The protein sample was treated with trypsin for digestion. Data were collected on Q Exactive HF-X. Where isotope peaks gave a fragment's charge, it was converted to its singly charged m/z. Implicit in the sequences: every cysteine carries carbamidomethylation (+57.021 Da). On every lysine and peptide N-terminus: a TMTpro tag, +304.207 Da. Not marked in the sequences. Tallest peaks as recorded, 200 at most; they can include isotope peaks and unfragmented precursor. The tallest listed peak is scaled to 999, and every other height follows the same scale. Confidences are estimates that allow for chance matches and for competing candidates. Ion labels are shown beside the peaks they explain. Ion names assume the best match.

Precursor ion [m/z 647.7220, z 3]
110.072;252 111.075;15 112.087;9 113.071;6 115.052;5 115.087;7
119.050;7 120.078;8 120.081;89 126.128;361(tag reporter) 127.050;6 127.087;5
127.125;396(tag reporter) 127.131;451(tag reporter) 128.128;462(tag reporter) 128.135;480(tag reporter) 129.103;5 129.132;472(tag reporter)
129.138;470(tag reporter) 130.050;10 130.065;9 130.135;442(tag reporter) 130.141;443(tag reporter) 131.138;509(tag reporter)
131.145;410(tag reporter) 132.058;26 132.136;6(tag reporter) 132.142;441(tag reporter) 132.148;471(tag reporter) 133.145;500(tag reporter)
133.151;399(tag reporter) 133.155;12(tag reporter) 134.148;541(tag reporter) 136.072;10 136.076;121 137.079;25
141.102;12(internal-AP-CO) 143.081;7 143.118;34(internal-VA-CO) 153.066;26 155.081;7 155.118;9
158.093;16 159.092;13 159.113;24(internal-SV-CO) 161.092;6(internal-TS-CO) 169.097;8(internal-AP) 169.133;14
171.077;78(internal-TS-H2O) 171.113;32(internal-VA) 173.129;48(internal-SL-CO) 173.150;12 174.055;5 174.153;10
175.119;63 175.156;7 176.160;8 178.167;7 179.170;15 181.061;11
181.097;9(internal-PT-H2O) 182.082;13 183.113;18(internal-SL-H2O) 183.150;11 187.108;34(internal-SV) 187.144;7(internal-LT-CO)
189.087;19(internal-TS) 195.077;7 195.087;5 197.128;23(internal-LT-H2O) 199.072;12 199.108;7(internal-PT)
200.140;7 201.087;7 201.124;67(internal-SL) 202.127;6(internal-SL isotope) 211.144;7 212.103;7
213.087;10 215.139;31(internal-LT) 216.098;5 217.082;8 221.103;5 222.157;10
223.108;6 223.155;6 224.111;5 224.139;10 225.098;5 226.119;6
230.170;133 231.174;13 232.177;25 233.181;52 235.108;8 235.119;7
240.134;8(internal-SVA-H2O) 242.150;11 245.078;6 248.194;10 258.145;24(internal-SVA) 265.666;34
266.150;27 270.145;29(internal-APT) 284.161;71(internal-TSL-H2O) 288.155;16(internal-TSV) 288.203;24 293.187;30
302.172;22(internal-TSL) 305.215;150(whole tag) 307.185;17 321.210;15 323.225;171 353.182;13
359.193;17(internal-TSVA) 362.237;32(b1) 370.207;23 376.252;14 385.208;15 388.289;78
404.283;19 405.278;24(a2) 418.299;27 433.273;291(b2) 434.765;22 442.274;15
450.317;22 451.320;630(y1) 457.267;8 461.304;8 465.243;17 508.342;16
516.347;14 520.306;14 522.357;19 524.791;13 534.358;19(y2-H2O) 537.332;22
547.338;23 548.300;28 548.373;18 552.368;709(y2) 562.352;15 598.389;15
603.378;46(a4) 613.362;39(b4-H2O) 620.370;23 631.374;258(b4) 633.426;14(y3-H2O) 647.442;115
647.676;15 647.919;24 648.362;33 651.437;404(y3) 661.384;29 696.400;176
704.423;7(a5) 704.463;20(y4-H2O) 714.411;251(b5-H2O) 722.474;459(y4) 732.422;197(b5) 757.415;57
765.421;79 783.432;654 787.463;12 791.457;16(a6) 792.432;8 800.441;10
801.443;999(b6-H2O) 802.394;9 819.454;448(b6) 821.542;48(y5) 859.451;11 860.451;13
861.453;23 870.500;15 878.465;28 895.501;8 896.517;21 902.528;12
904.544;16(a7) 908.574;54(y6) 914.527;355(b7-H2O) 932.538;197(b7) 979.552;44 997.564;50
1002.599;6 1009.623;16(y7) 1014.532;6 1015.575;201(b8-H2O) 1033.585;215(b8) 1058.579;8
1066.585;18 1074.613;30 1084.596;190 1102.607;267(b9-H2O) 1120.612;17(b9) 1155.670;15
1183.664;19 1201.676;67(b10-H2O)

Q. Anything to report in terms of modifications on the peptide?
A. No, none.

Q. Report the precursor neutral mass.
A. Take the m/z, subtract 1.00728, multiply what remains by 3, and you get 1940.144 Da.

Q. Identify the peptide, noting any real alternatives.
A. GAPTTSLTSVAVTK [99%]

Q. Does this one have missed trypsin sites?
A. Missed cleavages: none.

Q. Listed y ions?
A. y1, y2, y3, y4, y5, y6 and y7.

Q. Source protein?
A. Alpha-aminoadipic semialdehyde dehydrogenase (ALDH7A1, A0A9F2KV25), residues 223 to 236.

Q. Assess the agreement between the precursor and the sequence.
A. Taking 647.7219 as the calculated m/z, the error equals +0.1 ppm.